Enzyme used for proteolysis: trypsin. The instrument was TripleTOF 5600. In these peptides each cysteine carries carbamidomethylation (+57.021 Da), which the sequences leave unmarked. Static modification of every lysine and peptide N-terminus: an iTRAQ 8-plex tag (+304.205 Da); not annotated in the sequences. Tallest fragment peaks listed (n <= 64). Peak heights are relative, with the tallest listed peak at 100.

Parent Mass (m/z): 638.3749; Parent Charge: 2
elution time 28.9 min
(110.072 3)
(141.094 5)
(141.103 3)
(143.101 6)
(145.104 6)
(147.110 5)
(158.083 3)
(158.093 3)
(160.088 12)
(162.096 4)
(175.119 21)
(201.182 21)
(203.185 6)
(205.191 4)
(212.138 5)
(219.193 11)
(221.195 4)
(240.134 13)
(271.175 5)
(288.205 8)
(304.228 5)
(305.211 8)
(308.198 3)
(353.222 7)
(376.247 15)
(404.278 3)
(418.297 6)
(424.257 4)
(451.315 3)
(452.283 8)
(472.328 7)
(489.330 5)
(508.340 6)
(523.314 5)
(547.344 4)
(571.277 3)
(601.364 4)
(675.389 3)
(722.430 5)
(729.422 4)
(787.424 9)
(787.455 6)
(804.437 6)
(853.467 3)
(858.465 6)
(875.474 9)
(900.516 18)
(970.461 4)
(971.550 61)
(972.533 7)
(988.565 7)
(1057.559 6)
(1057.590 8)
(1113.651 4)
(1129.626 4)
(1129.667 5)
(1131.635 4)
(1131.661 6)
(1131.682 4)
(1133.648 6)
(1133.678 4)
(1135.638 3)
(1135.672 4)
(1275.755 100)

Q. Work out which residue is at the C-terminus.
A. That is arginine (R).

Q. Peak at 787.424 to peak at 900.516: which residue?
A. It works out to 113.092, which fits leucine or isoleucine (L/I) (residue mass 113.084).

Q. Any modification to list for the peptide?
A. The answer is no.

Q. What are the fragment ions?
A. 175.119 [y1]; 288.205 [y2]; 472.328 [y4]; 601.364 [y5]; 787.424 [y7]; 900.516 [y8]; 376.247 [b1]; 489.330 [b2]; 675.389 [b4]; 804.437 [b5]; 875.474 [b6]; 988.565 [b7]; 158.093 [y1-NH3]; 271.175 [y2-NH3]; 1275.755 [precursor]; 305.211 [whole tag]

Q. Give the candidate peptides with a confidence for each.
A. {"ALGEEALLR": "99%"}

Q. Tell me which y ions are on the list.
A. y1, y2, y4, y5, y7 and y8.